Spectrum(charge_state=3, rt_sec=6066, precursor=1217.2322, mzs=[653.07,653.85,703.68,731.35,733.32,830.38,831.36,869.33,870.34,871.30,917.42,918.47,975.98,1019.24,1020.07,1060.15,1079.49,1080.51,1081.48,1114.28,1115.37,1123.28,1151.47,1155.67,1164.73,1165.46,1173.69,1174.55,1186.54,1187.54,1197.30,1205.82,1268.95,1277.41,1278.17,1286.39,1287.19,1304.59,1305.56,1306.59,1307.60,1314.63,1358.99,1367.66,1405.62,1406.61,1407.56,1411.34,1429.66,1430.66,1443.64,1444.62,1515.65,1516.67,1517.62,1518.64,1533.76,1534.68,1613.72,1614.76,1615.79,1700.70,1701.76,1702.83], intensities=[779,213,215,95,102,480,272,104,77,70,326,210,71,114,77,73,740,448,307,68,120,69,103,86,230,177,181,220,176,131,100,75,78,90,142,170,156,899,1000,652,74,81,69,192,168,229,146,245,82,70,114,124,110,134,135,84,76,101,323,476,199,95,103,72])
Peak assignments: y6 = 869.33 | y8 +PL = 1079.49 | y11 +PGA = 1304.59 | y11²⁺ = 653.07 | y12 +T = 1405.62 | y14 +GA = 1533.76 | y21²⁺ = 1019.24 | b5 = 731.35 | b6 +V = 830.38 | b7 +S = 917.42 | b10 +PTA = 1186.54 | b12 +GA = 1314.63 | b13 +E = 1443.64 | b15 +AV = 1613.72 | b16 +S = 1700.70 | b24²⁺ = 1123.28 | b25²⁺ +T = 1173.69 | b28²⁺ +PGA = 1286.39 | y14-NH3 = 1516.67 | b24-H2O²⁺ = 1114.28 | b25-H2O²⁺ = 1164.73 | y14-H2O or y32-H2O²⁺ = 1515.65 | b6 13C = 831.36 | y8 13C = 1080.51 | b10 13C = 1187.54 | b13 13C = 1444.62 | y14-NH3 13C = 1517.62 | b16 13C = 1701.76
ID: (+229.16)-N(+0.98)GEAEVSPTAGAEAVSGGGSGTGATPGAPLC(+57.02)C(+57.02)TLC(+57.02)R
P(correct): 85%
Theoretical neutral mass: 3648.6657 Da
Mass error: +2.5 ppm
Explained intensity: 51%
Backbone bonds with an ion: 13 of 35
Precursor neutral mass: 3648.675 Da

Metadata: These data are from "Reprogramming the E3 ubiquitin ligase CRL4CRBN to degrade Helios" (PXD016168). Sample species: Homo sapiens. Sample conditions: run type: fraction series; strain: Jurkat; material: cells; health: T-cell acute lymphoblastic leukemia cell line; time: 4 hours; tmt channels: vehicle (DMSO) x3, ALV1 1 µM, ALV2 1 µM; fraction: 3. Cleaved with trypsin. Setup: Orbitrap Fusion Lumos, CID. The fragment scans are low resolution (about ±0.5 m/z).